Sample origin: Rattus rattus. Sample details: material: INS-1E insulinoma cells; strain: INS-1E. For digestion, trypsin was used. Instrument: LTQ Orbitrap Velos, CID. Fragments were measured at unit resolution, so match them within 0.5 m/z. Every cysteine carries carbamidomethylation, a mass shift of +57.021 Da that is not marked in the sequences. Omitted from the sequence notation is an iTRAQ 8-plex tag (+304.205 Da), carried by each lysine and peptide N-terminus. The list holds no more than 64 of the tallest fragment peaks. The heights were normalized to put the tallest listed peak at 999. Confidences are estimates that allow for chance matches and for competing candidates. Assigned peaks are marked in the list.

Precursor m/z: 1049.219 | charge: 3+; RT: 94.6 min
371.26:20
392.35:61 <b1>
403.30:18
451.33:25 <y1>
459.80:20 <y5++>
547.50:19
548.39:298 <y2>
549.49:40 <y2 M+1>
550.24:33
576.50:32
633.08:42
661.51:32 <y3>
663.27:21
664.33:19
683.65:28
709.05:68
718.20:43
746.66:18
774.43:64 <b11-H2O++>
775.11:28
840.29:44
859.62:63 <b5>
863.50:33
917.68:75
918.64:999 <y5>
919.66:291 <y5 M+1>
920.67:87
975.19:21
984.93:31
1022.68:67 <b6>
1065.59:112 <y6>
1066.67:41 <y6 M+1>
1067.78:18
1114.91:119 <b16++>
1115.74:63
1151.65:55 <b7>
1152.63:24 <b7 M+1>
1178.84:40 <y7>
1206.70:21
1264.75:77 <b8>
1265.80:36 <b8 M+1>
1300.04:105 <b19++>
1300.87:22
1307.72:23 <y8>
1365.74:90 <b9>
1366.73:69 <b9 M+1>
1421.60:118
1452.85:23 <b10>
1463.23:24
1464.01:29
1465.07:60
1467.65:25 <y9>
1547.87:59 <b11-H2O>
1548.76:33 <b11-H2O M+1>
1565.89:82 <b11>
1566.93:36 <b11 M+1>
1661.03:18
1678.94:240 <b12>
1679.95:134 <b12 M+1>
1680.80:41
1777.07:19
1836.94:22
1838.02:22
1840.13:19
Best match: SPQELYELTSLICELM(ox)PCLPK
Match confidence: 0.99
Other candidates: none in contention
Share of listed intensity explained: 74% | Bond coverage: 16 of 20 | From protein: E3 ubiquitin-protein ligase TRIP12 (Trip12, F1LP64) | Residues: 726-746 | Residues whose order the peaks leave open: P2-L5, P17-C18